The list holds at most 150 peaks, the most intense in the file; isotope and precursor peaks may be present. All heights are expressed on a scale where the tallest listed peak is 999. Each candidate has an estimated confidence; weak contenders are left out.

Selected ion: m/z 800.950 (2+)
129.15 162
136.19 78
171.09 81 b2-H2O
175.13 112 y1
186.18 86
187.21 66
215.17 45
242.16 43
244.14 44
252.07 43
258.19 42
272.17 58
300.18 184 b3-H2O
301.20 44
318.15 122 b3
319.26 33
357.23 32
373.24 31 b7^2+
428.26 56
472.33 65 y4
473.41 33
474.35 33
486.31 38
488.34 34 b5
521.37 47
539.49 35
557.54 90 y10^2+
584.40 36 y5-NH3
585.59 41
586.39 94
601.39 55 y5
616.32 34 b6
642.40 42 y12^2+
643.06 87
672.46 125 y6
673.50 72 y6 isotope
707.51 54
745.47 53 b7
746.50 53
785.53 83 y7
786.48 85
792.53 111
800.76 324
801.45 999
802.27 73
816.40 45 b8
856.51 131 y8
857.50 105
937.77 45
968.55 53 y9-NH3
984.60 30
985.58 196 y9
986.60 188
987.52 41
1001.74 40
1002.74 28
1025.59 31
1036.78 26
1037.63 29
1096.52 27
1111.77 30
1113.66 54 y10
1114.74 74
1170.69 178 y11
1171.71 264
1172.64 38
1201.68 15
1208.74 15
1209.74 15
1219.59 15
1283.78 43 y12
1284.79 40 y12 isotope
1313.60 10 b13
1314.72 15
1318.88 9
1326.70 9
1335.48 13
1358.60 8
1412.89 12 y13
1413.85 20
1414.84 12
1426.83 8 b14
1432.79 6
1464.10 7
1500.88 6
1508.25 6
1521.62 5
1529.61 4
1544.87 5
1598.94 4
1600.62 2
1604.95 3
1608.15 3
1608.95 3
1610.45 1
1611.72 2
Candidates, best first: {"STELGKEAIAEALLR": "firm, 99%"}
Modifications: none | Molecular formula: C69H121N19O24 | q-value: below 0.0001 | Source protein: A-kinase anchor protein SPHKAP (Sphkap, Q6NSW3) | Neutral mass: 1599.885 Da | Order not shown by the fragments: S1-T2, A12-L13

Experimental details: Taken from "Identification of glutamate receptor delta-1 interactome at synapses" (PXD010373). Organism of origin: Mus musculus. Sample details: strain: Swiss; material: brain synaptic membrane fraction; time: postnatal day 15; extract: immunoprecipitation, on-bead tryptic digest. Proteins were proteolysed with trypsin. Instrument used: Orbitrap Fusion Lumos. Fragmentation used: HCD. Fragment tolerance: 0.5 m/z.